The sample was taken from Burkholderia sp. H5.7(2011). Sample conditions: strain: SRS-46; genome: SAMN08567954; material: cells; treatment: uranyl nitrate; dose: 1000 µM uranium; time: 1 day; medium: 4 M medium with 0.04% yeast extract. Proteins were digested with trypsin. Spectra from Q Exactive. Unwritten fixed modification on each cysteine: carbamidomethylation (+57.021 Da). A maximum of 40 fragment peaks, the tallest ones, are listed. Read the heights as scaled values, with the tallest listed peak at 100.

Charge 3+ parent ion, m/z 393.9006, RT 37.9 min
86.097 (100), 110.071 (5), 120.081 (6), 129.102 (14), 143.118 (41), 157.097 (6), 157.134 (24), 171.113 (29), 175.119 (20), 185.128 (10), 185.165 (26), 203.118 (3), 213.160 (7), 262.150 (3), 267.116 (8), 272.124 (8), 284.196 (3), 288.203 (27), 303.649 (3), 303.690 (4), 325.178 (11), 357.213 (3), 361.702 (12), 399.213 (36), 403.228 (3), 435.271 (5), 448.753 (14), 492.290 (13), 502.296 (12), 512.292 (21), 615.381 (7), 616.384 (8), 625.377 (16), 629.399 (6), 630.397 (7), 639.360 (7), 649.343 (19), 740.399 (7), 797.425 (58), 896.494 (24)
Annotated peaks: 86.10 imm L/I | 110.07 imm H | 129.10 internal VG-CO | 143.12 a2 | 157.10 internal VG | 157.13 internal AI-CO | 171.11 b2 | 175.12 y1 | 185.13 internal AI | 185.17 internal IV-CO | 213.16 internal IV | 262.15 y2 | 272.12 internal VGD | 284.20 b3 | 361.70 y6-H2O^2 | 399.21 y3 | 448.75 y8^2 | 512.29 y4 | 625.38 y5 | 740.40 y6 | 797.43 y7 | 896.49 y8
Match: VAIVGDILHSR, 0.99
Molecular formula: C52H90N16O15 | Error: +2.4 ppm | Intensity explained: 76% | Bonds covered: 9 of 10 | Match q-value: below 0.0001 | Precursor neutral mass: 1178.680 Da | Order not shown by the fragments: V1-A2